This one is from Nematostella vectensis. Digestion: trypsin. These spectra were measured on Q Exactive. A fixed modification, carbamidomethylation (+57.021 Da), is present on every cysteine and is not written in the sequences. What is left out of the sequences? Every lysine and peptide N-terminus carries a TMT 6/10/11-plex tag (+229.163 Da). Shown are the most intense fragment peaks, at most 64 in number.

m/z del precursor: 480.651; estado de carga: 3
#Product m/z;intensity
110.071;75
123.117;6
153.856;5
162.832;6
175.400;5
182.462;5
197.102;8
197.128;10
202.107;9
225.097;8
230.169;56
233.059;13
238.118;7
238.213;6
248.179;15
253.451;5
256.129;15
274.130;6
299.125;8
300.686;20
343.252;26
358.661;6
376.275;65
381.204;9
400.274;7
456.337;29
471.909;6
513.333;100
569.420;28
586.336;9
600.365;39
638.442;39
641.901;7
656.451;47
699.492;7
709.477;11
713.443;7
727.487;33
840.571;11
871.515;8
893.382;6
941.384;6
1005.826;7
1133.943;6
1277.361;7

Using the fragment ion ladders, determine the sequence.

Precursor neutral mass is 1438.931 Da (m/z 480.651, charge state 3+).

Start at 19.018 (water plus a proton) and follow the y series from the C-terminus:
y1 376.275: +357.257 = K(+229.16)
y2 513.333: +137.058 = H
y3 600.365: +87.032 = S
y4 713.443: +113.078 = L/I
y6 871.515: +158.072 = a gap that could be A + S, or G + T
Remaining mass between the last y ion and MH+: 568.42 = an open gap

b ladder, starting at 1.007 for a proton, read from the N-terminus:
b1 343.252: +342.245 = L/I with the terminal +229.16
b2 456.337: +113.085 = L/I
b3 569.420: +113.083 = L/I
b4 656.451: +87.031 = S
b5 727.487: +71.036 = A
b6 840.571: +113.084 = L/I
Last b -> MH+ - H2O (whole peptide): 581.36 = an open gap

Peptide match LILSALSHK; calc. mass 1438.928 Da. Caveat: nothing in these steps tells L from I.

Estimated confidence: 0.99
Fragment matches:
110.071 H immonium
197.102 int. SH-CO
225.097 int. SH
230.169 cleaved tag
300.686 y3 2+
343.252 b1
376.275 y1
456.337 b2
513.333 y2
569.420 b3
600.365 y3
638.442 b4-H2O
656.451 b4
699.492 a5
709.477 b5-H2O
713.443 y4
727.487 b5
840.571 b6
871.515 y6